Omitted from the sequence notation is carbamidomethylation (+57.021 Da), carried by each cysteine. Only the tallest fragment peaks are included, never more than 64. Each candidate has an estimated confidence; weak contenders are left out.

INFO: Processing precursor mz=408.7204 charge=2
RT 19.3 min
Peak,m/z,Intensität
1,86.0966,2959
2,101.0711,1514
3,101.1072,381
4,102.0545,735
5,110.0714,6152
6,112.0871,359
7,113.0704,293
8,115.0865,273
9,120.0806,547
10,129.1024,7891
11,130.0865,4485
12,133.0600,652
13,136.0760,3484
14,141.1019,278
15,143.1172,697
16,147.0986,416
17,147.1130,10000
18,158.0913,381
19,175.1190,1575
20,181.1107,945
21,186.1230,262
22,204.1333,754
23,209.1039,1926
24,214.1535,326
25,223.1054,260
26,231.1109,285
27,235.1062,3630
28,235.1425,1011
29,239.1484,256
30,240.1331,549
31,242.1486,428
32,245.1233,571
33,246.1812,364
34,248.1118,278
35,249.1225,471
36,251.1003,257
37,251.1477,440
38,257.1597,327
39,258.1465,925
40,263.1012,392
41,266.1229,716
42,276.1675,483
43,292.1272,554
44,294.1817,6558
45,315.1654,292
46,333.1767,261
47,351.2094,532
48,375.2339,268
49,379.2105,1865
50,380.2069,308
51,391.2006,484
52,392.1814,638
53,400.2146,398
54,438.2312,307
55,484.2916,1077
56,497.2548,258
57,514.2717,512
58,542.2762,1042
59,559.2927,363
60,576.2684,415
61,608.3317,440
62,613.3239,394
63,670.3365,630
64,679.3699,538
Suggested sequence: HAGIYQK
Confidence in the match: very strong
PTMs: none
Molecular formula: C37H57N11O10
Theoretical neutral mass: 815.4290 Da
Intensity explained: 63%
Bonds covered: 6 of 6
Source protein: Angiotensin-converting enzyme (A0A8R2LUS0)
Protein positions: 278-284
Species: Bombyx mori
Fragment matches: 147.1130 y1, 438.2312 y3, 276.1675 y4 2+, 608.3317 y5, 679.3699 y6, 209.1039 b2, 266.1229 b3, 379.2105 b4, 542.2762 b5, 670.3365 b6, 129.1024 y1-H2O, 130.0865 y1-NH3, 257.1597 y2-H2O, 258.1465 y2-NH3, 248.1118 b3-H2O, 181.1107 a2, 400.2146 precursor-NH3 2+, 242.1486 internal AGI, 292.1272 internal YQ, 86.0966 imm(L/I), 101.0711 imm(Q), 101.1072 imm(K), 110.0714 imm(H), 136.0760 imm(Y)

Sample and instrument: The specimen is from Bombyx mori. Experimental condition: material: whole animal; time: egg, freshly laid (white); stage: egg. Peptides were generated by digestion with trypsin. Instrument: Orbitrap Exploris 480; fragmentation: HCD.